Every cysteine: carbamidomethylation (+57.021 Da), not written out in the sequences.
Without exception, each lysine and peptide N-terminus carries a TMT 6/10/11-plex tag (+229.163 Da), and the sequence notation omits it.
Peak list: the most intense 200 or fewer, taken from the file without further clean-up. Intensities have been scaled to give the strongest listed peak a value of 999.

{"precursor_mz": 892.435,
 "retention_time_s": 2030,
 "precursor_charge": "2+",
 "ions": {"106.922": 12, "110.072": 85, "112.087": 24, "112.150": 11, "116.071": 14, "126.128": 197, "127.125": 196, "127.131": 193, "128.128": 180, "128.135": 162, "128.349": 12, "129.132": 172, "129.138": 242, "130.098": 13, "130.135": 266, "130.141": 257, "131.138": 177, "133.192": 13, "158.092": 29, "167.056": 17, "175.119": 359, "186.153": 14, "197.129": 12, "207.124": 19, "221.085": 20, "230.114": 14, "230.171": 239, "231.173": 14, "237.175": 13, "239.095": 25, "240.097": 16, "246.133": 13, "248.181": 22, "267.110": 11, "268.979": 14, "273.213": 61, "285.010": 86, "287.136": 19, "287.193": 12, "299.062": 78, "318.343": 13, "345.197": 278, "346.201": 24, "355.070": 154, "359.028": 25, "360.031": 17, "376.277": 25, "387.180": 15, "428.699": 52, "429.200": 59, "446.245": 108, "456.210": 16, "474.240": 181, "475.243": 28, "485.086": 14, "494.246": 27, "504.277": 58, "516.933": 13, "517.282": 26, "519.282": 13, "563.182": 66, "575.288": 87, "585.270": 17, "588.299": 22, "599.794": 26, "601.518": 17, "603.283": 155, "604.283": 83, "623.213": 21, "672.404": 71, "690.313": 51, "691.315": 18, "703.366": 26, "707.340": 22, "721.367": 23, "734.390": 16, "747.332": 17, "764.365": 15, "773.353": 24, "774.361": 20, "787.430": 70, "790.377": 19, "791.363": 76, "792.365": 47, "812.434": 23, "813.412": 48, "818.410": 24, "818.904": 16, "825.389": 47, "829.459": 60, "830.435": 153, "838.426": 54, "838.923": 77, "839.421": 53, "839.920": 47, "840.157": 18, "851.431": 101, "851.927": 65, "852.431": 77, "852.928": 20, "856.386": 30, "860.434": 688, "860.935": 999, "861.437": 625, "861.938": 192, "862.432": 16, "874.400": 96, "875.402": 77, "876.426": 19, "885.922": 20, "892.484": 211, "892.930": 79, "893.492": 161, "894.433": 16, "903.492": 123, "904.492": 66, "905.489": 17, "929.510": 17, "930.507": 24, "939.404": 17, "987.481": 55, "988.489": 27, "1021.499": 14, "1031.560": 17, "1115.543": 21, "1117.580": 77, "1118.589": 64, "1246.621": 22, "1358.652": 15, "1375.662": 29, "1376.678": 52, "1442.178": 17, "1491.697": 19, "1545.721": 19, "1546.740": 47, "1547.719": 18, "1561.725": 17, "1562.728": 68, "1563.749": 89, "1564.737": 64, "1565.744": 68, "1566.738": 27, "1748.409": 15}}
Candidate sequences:
  DEESTM(ox)LQTSLER [0.99]
Modified residues: oxidation on M6
Molecular formula: C69[13C]4H123N18[15N]O30S
Monoisotopic mass: 1782.8508 Da
Intensity explained: 65%
Backbone bonds with an ion: 7 of 12
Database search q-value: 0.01
Species: Mus musculus
Measured neutral mass: 1782.855 Da
Peaks accounted for:
parent-CH4SO(2+) isotope 860.935
parent-CH4SO(2+) 860.434
parent-CH4SO(2+) 2nd isotope 861.437
y1 175.119
b1 345.197
reporter 130.135
reporter 130.141
reporter 129.138
cleaved tag 230.171
reporter 126.128
reporter 127.125
reporter 127.131
parent-CH4SO(2+) 3rd isotope 861.938
b2 474.240
reporter 128.128
reporter 131.138
reporter 129.132
reporter 128.135
b3 603.283
a2 446.245
b6-CH4SO 874.400
a3 575.288
b3 isotope 604.283
b6-CH4SO isotope 875.402
y10-CH4SO 1117.580
b5 791.363
y10-CH4SO isotope 1118.589
y4 504.277
b7-CH4SO 987.481
b4 690.313
b5 isotope 792.365
y12-CH4SO 1375.662
y1-NH3 158.092
b2 isotope 475.243
b7-CH4SO isotope 988.489
imm R-NH3 112.087
b1 isotope 346.201
b5-H2O 773.353
y11-CH4SO 1246.621
y5-NH3 588.299
b8-CH4SO 1115.543
b5-H2O isotope 774.361
y2-NH3 287.136
b4 isotope 691.315
y8-CH4SO 929.510
b3-H2O 585.270
cleaved tag isotope 231.173

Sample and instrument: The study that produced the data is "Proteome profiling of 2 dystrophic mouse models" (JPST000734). The sample analysed here came from Mus musculus. Recorded for this sample: strain: C57BL/6 background; material: tibialis anterior muscle; health: mixed: healthy and Duchenne muscular dystrophy models; time: 80 weeks of age; multiplexed genotypes: wild type, mdx, mdx52 (3 mice each); fraction: IEF fraction 12. Proteins were digested with trypsin. Spectra from Q Exactive, fragmentation method HCD.